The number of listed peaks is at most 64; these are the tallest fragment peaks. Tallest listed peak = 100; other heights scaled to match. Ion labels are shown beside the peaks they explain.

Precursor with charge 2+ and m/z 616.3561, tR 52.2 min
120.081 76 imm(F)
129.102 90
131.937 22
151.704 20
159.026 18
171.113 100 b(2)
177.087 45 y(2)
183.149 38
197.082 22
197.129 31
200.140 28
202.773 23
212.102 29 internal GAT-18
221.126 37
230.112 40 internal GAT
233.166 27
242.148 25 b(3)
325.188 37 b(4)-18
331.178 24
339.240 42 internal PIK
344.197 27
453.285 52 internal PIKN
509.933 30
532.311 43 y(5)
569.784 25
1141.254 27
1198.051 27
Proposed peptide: LGATFPIKNISA [favoured, 75%]
Observed mass: 1230.698 Da

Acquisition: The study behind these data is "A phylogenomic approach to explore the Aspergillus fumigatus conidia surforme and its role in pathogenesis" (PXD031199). Recorded for this sample: material: conidial surface peptides (trypsin shaving); medium: potato dextrose agar. The proteins had been digested by trypsin. For these measurements the instrument was Q Exactive HF.